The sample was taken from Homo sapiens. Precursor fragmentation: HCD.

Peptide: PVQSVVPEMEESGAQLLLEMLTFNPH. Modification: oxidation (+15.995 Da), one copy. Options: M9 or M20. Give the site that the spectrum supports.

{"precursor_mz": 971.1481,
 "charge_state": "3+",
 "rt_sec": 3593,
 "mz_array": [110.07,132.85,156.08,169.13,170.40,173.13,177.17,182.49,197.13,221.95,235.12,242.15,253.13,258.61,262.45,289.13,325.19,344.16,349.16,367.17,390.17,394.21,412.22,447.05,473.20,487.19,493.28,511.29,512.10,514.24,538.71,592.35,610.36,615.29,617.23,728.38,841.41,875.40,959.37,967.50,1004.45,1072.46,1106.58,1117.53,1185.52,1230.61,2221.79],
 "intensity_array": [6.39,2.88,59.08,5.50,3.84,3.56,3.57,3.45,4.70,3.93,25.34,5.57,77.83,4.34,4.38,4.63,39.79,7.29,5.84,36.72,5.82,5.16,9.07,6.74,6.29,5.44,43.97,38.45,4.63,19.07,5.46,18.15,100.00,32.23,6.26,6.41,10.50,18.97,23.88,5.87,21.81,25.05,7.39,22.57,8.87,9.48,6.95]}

The residue carrying it is M20: PVQSVVPEMEESGAQLLLEM[Oxidation]LTFNPH. There is a fit between y7 at 875.40, y8 at 1004.45 and y9 at 1117.53 and M20, and none between y7 at 875.40, y8 at 1004.45 and y9 at 1117.53 and M9.

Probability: 99%
Peak annotations:
110.07 → imm. H
156.08 → y1
169.13 → a2
197.13 → b2
235.12 → y2-H2O
242.15 → int(QL)
253.13 → y2
325.19 → b3
349.16 → y3-H2O
367.17 → y3
390.17 → int(LEM[Oxidation])
394.21 → b4-H2O
412.22 → b4
487.19 → int(PEME)
493.28 → b5-H2O
511.29 → b5
514.24 → y4
592.35 → b6-H2O
610.36 → b6
615.29 → y5
728.38 → y6
875.40 → y7
967.50 → b9
1004.45 → y8
1117.53 → y9
1230.61 → y10